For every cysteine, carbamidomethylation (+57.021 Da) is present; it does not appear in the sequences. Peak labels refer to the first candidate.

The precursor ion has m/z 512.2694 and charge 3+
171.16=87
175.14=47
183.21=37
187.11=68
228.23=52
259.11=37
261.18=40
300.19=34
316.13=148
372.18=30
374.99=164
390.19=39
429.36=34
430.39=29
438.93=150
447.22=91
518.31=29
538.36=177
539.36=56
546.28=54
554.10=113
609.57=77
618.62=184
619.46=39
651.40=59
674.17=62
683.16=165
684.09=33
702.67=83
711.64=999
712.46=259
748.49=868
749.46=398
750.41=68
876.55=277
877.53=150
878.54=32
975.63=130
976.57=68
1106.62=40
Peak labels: 175.14 is y1 +R; 538.36 is y4 +YAE; 651.40 is y5 +I; 748.49 is y6 +P; 374.99 is y6(2+); 876.55 is y7 +K; 438.93 is y7(2+); 975.63 is y8 +V; 1106.62 is y9 +M; 554.10 is y9(2+); 618.62 is y10(2+) +E; 683.16 is y11(2+) +E; 711.64 is y12(2+) +G; 171.16 is b2 +LG; 300.19 is b3 +E; 429.36 is b4 +E; 702.67 is y12-H2O(2+); 539.36 is y4+i; 749.46 is y6+i; 877.53 is y7+i; 976.57 is y8+i
Call: LGEEMVKPIYAER
Match confidence: 0.99
PTMs: none | Formula: C68H111N17O21S | Monoisotopic mass: 1533.7861 Da | Error: +0.2 ppm | Measured neutral mass: 1533.786 Da

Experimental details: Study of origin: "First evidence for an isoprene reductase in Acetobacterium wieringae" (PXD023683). The sample: organism: enrichment culture (Acetobacterium wieringae and Comamonas sp.); material: cells; medium: H2/bicarbonate minimal medium; treatment: isoprene; time: 10 days. The protease here was trypsin. Setup: Orbitrap Fusion Lumos, HCD. Fragment tolerance: 0.5 m/z.